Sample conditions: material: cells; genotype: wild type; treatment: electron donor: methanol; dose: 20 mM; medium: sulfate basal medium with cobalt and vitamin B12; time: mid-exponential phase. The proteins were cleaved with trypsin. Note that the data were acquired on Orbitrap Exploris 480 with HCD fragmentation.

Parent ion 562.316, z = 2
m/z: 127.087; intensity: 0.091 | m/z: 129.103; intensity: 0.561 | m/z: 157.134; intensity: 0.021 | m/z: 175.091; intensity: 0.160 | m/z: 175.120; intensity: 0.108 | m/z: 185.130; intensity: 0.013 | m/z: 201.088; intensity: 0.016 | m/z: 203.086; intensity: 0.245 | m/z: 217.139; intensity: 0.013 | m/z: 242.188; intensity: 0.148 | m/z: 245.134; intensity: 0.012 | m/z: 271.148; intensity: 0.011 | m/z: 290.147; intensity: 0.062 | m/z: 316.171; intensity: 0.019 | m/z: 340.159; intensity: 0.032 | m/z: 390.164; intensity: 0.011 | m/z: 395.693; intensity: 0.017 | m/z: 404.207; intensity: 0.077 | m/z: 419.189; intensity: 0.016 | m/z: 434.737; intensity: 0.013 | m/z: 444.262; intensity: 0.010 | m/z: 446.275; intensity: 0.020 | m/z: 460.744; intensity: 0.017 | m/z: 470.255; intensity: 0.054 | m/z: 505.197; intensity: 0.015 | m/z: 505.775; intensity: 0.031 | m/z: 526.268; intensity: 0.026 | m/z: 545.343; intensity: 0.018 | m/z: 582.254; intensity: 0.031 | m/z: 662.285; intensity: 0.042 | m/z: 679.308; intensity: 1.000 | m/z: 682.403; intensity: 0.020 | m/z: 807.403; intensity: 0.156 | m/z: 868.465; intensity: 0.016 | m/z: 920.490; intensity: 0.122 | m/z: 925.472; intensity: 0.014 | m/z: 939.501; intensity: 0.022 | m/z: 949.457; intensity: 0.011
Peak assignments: y_1 (175.120), y_4 (446.275), y_5 (545.343), y_6 (682.403), y_8 (868.465), y_8++ (434.737), y_9 (939.501), y_9++ (470.255), y_10++ (505.775), b_2 (185.130), b_6++ (290.147), a_2 (157.134)
Best match: LAAGEHVLTGR, probability 0.90
Modified residues: none; Formula: C48H82N16O15; Theoretical neutral mass: 1122.6146 Da; Backbone bonds with an ion: 7 of 10; From protein: Uncharacterized protein (C3Y92_13425, A0A4P6HS49); Precursor neutral mass: 1122.617 Da
Apparently also in the isolation window: AMLKPYEDR (2+, m/z 561.79): b_2 (203.086), b_3 (316.171), y_3 (419.189), b_4 (444.262), y_4 (582.254), y_5 (679.308), y_6 (807.403), y_7 (920.490)